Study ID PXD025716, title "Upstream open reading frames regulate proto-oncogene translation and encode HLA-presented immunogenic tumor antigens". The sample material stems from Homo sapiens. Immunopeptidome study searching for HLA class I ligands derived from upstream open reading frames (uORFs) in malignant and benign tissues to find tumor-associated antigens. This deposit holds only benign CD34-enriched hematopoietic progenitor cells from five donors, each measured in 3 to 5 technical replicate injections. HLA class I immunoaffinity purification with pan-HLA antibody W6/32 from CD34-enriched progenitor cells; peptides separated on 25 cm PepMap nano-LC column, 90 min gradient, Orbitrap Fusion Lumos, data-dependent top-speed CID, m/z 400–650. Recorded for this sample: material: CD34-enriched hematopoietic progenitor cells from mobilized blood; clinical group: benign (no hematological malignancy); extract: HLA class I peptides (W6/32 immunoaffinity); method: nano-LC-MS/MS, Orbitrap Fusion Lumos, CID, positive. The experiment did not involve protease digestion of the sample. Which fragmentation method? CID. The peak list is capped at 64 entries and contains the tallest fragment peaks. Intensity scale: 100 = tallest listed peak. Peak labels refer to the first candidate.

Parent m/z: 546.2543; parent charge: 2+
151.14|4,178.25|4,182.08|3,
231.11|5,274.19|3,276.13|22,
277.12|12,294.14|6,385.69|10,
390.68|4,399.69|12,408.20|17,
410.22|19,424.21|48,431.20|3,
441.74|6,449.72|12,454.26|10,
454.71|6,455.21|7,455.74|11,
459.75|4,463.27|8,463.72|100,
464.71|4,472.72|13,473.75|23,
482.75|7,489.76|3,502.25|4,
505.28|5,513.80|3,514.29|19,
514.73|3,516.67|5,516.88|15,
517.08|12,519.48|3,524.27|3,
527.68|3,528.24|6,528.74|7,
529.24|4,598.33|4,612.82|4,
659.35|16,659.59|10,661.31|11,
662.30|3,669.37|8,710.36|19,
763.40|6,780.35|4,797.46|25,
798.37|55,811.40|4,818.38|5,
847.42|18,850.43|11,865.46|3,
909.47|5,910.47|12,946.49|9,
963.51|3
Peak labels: 294.14 -> y2 +QF, 431.20 -> y3 +H, 661.31 -> b6, 798.37 -> b7 +H, 399.69 -> b7²⁺, 463.72 -> b8²⁺ +Q, 276.13 -> y2-H2O, 277.12 -> y2-NH3, 780.35 -> b7-H2O, 390.68 -> b7-H2O²⁺, 454.71 -> b8-H2O²⁺, 455.21 -> b8-H2O²⁺ M+1
Call: SRWSGSHQF
Conf.: 0.99
Molecular formula: C48H66N16O14
Calculated monoisotopic mass: 1090.4944 Da
Matched intensity: 34%
Bonds covered: 3 of 8
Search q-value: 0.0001
Protein match: Serine/threonine-protein kinase B-raf (BRAF, P15056)
Neutral mass: 1090.494 Da